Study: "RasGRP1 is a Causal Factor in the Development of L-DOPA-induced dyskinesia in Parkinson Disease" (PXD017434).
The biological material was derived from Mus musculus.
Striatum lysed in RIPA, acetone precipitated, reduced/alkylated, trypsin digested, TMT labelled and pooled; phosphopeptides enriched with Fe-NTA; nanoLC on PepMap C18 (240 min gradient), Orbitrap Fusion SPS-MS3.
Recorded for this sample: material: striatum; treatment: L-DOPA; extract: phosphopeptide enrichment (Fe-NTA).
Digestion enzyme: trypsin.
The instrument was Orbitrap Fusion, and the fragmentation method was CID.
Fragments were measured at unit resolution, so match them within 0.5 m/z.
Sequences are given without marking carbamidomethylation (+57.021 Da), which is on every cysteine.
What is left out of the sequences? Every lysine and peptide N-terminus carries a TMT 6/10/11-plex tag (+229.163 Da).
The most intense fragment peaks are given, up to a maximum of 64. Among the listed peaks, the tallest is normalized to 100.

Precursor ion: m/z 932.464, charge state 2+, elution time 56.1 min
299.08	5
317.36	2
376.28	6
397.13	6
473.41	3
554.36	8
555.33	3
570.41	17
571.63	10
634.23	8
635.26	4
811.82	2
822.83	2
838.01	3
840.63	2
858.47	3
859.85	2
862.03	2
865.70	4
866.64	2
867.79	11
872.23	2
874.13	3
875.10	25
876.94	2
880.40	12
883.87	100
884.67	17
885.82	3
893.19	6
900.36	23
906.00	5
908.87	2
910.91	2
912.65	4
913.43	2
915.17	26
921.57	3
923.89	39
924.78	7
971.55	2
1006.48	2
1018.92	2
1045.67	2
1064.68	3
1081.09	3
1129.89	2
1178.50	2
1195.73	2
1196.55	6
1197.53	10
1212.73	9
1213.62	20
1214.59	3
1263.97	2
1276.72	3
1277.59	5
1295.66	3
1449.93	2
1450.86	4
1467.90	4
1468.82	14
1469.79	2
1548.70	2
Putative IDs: {"S[+79.9663]PGTPAGEGSGSPPK": 0.98}
Mods: phosphorylation on S1 | Share of listed intensity explained: 46% | Bond coverage: 6 of 14 | From protein: Alpha-adducin (Add1, Q9QYC0) | Location: 355-369 | Protein's organism: Mus musculus | Neutral mass: 1862.913 Da | Residues the ladder does not order: P2-T4, P5-E8, G9-S12
Identified fragments:
299.08	5 "none"
317.36	2 "none"
376.28	6 "y1"
397.13	6 "b1"
473.41	3 "y2"
554.36	8 "b4-H3PO4"
555.33	3 "b4-H3PO4 isotope"
570.41	17 "y3"
571.63	10 "none"
634.23	8 "b4-H2O"
635.26	4 "b4-H2O isotope"
811.82	2 "none"
822.83	2 "none"
838.01	3 "none"
840.63	2 "y7-H2O"
858.47	3 "y7"
859.85	2 "none"
862.03	2 "none"
865.70	4 "none"
866.64	2 "none"
867.79	11 "none"
872.23	2 "none"
874.13	3 "none"
875.10	25 "none"
876.94	2 "none"
880.40	12 "none"
883.87	100 "precursor-H3PO4 2+"
884.67	17 "none"
885.82	3 "none"
893.19	6 "none"
900.36	23 "none"
906.00	5 "none"
908.87	2 "none"
910.91	2 "none"
912.65	4 "none"
913.43	2 "none"
915.17	26 "none"
921.57	3 "none"
923.89	39 "precursor-H2O 2+"
924.78	7 "none"
971.55	2 "none"
1006.48	2 "b8"
1018.92	2 "none"
1045.67	2 "none"
1064.68	3 "none"
1081.09	3 "none"
1129.89	2 "none"
1178.50	2 "none"
1195.73	2 "y11-NH3"
1196.55	6 "b12-H3PO4"
1197.53	10 "none"
1212.73	9 "y11"
1213.62	20 "none"
1214.59	3 "none"
1263.97	2 "none"
1276.72	3 "b12-H2O"
1277.59	5 "none"
1295.66	3 "y12-H2O"
1449.93	2 "none"
1450.86	4 "y14-NH3"
1467.90	4 "y14"
1468.82	14 "none"
1469.79	2 "none"
1548.70	2 "none"